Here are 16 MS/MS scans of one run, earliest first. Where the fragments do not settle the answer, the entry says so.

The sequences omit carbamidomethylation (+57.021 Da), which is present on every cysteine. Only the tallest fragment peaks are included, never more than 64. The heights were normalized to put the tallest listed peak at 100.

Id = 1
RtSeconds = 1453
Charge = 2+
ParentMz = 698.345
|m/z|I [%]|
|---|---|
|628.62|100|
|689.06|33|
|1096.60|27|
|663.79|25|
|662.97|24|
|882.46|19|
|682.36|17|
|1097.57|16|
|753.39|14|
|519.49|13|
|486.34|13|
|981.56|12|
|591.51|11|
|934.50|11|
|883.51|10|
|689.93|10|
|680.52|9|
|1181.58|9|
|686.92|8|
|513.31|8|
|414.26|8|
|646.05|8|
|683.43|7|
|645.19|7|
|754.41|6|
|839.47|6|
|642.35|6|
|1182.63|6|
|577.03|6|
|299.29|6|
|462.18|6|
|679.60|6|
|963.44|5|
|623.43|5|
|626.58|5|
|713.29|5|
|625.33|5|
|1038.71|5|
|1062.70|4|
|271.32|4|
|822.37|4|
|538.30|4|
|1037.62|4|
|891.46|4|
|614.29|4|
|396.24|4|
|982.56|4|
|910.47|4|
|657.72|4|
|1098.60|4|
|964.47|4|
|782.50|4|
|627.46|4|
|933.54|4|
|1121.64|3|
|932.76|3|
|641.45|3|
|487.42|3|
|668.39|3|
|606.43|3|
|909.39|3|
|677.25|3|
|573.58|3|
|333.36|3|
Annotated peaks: none
Candidates: no peptide assigned

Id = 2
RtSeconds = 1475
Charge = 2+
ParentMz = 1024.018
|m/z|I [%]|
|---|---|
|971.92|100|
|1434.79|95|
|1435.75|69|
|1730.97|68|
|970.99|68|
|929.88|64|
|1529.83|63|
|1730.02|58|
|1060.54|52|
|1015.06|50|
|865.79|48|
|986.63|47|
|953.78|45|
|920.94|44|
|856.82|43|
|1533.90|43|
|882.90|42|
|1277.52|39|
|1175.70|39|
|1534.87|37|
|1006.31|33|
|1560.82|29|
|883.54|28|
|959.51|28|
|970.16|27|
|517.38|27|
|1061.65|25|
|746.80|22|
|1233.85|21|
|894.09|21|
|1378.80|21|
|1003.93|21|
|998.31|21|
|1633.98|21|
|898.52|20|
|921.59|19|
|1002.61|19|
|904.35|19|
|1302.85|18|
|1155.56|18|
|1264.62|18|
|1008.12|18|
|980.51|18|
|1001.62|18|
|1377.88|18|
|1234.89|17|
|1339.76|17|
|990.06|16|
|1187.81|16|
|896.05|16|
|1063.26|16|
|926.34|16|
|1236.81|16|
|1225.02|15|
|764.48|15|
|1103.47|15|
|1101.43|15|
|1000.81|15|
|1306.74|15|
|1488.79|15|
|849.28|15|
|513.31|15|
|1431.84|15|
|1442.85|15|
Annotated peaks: none
Candidates: unidentified

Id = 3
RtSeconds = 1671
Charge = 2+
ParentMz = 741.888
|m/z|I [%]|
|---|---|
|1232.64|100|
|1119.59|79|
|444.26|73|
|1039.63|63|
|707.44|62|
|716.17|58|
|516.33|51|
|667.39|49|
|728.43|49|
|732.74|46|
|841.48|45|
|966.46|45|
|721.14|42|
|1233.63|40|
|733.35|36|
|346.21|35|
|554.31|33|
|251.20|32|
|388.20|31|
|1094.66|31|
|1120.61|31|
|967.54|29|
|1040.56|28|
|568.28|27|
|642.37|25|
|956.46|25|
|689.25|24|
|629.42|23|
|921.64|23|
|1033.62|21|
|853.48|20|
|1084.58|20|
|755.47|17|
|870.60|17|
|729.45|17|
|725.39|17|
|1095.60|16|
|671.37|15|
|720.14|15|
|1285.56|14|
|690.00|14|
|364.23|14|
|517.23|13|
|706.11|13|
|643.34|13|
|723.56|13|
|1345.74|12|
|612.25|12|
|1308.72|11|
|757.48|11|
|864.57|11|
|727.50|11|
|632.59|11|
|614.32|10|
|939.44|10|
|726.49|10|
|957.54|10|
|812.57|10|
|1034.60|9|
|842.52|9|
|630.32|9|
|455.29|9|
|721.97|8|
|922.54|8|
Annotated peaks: 444.26: y4, 614.32: y6 +GI, 671.37: y7 +G, 728.43: y8 +G, 841.48: y9 +I, 956.46: y10 +D, 1119.59: y11 +Y, 1232.64: y12 +I, 1345.74: y13 +L, 251.20: b2 +HL, 364.23: b3 +I, 642.37: b5 +YD, 755.47: b6 +I, 812.57: b7 +G, 1039.63: b10 +GGI, 1308.72: b13 +PGD, 346.21: b3-H2O, 727.50: a6, 732.74: prec-H2O^2+, 643.34: b5 isotope, 729.45: y8 isotope, 842.52: y9 isotope, 957.54: y10 isotope, 1040.56: b10 isotope, 1120.61: y11 isotope, 1233.63: y12 isotope
Candidates:
  HLIYDIGGGIPGDR (0.90)
Order not shown by the fragments: G9-I10, P11-D13

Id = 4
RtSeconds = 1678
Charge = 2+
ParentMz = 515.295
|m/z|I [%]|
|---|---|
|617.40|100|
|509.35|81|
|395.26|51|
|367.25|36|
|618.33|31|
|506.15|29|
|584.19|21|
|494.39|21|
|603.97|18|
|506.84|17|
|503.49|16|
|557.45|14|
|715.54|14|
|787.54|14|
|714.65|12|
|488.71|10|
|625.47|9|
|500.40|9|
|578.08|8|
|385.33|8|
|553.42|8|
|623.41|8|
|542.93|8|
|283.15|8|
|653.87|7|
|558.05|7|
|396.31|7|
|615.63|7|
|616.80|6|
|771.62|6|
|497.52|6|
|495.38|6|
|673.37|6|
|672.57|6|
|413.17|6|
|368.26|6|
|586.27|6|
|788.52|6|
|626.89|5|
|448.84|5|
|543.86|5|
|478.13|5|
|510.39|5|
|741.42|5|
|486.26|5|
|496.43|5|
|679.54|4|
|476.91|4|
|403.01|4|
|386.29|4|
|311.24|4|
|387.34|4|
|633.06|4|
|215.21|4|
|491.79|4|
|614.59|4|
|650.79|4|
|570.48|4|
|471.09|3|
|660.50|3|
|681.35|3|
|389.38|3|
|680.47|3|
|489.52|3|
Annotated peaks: 389.38: y3 +ELK, 617.40: y5 +VE, 787.54: y7 +GI, 413.17: b4, 395.26: b4-H2O, 494.39: b5-H2O, 623.41: b6-H2O, 215.21: a2, 385.33: y7-H2O^2+ or a4, 506.15: prec-H2O^2+, 396.31: b4-H2O isotope, 495.38: b5-H2O isotope, 618.33: y5 isotope, 788.52: y7 isotope
Candidates:
  EIGIVEELK (0.30)

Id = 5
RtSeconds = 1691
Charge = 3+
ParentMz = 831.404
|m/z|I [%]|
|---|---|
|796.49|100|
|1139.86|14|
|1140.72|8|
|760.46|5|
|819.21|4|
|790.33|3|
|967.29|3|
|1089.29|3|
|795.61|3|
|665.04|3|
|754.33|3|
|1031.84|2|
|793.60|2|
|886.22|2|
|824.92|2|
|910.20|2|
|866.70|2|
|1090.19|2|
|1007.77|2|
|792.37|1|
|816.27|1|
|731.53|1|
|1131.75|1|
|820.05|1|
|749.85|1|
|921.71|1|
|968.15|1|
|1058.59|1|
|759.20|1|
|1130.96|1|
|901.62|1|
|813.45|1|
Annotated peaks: none
Candidates: no peptide assigned

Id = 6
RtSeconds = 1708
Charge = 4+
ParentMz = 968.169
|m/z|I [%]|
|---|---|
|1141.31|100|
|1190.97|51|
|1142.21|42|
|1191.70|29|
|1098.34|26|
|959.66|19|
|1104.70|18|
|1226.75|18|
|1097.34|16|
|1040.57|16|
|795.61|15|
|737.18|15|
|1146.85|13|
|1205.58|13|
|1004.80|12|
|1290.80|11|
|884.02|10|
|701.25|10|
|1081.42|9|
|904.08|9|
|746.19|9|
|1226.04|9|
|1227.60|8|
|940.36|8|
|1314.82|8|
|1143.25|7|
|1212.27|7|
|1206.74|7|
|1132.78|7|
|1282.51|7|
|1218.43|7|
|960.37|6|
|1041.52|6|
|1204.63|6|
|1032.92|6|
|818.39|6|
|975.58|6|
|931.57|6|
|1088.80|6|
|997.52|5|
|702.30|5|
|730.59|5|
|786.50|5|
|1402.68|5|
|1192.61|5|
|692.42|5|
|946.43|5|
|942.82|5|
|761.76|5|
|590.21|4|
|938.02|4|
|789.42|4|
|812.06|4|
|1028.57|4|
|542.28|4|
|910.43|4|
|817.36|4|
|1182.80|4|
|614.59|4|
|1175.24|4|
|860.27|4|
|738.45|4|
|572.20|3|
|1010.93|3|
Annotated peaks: none
Candidates: unidentified

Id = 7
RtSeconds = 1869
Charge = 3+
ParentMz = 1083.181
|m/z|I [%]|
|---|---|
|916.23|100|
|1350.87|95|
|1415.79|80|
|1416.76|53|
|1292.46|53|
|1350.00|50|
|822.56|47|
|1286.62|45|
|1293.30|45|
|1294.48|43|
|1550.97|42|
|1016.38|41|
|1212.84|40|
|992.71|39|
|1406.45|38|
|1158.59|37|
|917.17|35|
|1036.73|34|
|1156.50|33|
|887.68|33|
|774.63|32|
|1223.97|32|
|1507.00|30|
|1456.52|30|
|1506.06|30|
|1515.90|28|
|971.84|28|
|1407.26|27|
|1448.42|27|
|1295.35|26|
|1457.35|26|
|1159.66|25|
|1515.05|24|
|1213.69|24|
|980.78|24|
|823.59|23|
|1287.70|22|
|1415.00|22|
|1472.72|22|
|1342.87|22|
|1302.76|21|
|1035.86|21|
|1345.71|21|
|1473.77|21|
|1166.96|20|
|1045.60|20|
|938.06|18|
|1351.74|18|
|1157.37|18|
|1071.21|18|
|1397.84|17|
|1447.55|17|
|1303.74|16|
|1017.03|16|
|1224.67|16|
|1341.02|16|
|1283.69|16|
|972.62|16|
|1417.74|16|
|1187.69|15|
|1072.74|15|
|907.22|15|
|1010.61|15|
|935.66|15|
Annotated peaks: none
Candidates: no reliable match

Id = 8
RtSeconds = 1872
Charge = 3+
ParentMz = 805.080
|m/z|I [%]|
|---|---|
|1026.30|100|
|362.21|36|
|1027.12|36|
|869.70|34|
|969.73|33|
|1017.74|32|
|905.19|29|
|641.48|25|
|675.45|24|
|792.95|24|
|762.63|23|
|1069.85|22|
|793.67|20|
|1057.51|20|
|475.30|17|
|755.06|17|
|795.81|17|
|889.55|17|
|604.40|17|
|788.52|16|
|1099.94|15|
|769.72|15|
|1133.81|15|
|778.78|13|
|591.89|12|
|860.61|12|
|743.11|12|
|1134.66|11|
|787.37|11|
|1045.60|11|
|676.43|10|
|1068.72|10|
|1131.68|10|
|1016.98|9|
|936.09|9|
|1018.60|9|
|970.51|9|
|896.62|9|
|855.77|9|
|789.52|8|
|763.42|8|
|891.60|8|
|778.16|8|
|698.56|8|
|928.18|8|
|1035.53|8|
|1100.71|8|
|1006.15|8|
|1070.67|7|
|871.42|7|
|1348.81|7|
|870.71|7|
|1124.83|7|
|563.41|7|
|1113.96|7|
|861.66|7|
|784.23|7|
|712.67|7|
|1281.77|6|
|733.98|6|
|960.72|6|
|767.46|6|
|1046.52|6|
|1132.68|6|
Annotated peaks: none
Candidates: unknown

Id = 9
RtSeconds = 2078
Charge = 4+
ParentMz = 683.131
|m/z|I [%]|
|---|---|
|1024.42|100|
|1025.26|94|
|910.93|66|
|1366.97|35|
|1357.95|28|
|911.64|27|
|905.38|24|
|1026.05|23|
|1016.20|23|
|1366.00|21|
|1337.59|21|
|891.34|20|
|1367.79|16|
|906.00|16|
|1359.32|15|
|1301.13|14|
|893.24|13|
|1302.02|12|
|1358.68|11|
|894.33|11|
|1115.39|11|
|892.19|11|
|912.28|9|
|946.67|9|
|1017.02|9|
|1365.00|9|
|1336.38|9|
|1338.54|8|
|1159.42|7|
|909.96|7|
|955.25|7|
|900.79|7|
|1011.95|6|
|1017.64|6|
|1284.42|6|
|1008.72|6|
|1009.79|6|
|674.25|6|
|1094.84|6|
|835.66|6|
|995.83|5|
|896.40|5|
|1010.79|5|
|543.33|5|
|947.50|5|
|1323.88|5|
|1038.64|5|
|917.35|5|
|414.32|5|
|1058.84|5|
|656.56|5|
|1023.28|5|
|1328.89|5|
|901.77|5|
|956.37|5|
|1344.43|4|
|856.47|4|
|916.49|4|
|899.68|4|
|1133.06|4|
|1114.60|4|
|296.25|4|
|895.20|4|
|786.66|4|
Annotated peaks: none
Candidates: unknown

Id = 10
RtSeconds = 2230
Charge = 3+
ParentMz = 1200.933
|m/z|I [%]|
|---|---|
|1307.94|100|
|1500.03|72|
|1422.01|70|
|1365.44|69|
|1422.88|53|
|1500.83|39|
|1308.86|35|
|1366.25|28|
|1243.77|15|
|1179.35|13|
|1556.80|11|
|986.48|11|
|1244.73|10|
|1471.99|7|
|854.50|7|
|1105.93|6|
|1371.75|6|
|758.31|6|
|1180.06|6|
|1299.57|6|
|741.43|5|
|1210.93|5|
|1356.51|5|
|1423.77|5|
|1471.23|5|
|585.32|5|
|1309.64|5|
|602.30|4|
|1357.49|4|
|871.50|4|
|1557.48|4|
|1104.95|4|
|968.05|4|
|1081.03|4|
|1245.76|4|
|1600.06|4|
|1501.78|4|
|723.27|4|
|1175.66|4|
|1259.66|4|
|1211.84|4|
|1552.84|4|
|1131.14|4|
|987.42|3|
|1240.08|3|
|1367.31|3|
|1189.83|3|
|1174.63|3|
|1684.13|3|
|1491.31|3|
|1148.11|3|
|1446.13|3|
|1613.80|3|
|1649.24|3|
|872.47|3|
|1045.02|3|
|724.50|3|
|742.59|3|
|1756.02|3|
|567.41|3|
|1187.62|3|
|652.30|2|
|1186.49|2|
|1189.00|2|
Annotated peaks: none
Candidates: unknown

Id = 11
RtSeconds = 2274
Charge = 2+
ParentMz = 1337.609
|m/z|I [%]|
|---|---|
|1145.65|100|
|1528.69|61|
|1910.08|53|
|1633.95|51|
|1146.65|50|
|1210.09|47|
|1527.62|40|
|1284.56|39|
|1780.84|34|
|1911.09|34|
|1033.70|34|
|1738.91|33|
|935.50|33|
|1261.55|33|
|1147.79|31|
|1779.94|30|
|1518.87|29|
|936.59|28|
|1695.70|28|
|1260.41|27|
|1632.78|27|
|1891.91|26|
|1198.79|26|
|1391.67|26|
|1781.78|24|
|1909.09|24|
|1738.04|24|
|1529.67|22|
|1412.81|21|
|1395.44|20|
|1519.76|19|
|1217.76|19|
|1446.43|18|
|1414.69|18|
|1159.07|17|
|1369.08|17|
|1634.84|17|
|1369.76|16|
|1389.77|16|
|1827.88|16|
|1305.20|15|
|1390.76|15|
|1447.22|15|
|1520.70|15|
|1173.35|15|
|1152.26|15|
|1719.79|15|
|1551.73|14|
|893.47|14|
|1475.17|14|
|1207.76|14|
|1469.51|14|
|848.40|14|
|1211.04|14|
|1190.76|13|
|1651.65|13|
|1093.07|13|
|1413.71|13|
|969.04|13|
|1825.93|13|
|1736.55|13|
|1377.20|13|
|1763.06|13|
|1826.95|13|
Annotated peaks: none
Candidates: unknown

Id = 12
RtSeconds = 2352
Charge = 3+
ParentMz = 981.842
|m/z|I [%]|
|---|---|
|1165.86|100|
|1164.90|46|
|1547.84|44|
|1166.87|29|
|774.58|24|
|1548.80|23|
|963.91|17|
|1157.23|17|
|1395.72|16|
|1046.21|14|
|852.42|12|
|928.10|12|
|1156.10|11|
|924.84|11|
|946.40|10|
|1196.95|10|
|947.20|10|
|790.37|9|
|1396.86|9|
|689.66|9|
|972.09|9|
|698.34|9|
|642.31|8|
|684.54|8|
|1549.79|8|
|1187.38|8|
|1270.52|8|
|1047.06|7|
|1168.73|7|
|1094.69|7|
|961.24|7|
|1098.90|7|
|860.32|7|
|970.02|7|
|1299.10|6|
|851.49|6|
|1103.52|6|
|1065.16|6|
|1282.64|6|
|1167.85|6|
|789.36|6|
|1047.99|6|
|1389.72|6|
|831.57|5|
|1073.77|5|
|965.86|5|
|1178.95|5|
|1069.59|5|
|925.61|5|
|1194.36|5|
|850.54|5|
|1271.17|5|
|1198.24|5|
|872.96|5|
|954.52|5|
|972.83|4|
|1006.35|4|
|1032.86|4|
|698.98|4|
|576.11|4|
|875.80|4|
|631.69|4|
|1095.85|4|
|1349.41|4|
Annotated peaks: none
Candidates: unassigned

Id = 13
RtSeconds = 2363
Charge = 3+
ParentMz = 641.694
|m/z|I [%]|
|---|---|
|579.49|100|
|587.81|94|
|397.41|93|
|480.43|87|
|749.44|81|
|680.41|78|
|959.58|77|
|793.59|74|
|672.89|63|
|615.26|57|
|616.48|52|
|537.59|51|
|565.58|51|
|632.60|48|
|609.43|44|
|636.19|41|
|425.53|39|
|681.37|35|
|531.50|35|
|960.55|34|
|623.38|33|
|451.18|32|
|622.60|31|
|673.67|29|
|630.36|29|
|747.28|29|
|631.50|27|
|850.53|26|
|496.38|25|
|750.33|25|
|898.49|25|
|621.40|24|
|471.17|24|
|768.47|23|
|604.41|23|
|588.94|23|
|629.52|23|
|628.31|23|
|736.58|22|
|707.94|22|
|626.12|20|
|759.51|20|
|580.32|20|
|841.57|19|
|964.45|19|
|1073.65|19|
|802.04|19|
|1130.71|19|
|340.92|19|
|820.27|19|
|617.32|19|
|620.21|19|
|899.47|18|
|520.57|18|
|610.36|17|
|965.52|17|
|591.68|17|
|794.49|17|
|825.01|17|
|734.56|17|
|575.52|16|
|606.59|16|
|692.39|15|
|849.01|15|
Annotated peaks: none
Candidates: not identified

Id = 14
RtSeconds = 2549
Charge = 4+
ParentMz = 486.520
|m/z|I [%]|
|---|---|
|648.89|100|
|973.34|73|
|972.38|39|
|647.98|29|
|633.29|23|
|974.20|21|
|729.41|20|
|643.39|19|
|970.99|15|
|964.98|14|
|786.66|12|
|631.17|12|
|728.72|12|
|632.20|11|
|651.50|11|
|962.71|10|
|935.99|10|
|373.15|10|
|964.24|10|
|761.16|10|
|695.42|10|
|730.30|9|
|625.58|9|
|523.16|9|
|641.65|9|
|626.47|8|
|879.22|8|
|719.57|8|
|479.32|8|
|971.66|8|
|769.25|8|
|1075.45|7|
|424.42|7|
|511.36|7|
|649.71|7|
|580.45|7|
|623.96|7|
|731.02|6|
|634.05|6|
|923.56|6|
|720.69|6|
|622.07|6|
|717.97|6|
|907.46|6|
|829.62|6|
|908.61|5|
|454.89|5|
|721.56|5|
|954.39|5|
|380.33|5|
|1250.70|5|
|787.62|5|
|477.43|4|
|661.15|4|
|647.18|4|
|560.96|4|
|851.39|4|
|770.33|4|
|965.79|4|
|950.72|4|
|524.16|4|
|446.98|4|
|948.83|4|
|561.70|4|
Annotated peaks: none
Candidates: no peptide assigned

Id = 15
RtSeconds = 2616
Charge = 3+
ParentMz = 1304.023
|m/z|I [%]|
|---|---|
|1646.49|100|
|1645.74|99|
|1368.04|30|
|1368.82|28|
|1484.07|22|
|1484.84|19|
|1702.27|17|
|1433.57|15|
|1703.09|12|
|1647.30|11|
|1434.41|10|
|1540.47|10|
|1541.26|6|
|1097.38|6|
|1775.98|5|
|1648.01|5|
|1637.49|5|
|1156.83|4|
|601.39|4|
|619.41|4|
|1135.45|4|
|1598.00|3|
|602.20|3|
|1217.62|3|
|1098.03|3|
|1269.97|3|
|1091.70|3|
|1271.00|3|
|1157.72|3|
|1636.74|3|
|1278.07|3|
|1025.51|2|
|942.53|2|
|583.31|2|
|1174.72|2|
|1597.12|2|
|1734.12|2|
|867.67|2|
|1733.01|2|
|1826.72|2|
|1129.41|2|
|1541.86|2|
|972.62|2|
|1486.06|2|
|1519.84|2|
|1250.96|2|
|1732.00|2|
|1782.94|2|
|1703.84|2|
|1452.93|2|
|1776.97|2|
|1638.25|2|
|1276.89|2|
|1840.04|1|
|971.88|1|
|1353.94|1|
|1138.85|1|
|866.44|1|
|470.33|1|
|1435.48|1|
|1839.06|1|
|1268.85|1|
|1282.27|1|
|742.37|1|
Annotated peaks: none
Candidates: none found

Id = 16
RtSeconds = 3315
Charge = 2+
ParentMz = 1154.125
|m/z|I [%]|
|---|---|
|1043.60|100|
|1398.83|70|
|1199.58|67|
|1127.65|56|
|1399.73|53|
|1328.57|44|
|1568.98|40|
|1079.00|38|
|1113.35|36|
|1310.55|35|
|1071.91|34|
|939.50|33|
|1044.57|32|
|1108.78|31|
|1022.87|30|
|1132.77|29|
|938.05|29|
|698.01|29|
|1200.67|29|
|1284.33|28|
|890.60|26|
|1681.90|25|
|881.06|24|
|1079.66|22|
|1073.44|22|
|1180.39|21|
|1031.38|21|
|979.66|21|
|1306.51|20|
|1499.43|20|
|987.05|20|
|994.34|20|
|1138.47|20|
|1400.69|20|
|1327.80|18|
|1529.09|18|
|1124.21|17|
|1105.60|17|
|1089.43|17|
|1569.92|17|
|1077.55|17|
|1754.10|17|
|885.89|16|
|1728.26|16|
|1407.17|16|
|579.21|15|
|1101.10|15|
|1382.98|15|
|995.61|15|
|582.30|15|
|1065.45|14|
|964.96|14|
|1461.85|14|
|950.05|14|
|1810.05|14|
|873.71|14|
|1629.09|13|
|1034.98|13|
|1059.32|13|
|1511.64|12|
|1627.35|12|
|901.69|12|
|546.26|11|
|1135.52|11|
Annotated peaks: 1071.91: y9, 1199.58: y11 +GA, 1327.80: y12 +Q, 1398.83: y13 +A, 1511.64: y14 +L, 1568.98: y15 +G, 1681.90: y16 +L, 979.66: b11, 1382.98: b15, 890.60: b10-H2O, 1810.05: b19-NH3, 1200.67: y11 isotope, 1399.73: y13 isotope, 1569.92: y15 isotope
Candidates:
  IGIAAQALGLAQGAFDETVAYVK at M+1 (0.90)
Order not shown by the fragments: I1-A7, G13-A14, D16-K23

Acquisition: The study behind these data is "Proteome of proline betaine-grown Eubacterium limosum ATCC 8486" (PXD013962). Biological source: Eubacterium limosum. Experimental condition: strain: ATCC 8486; material: cells; medium: defined medium with 50 mM proline betaine; treatment: growth substrate proline betaine. Cleaved with trypsin. The data come from Orbitrap Fusion. Fragment m/z values are accurate only to about 0.5.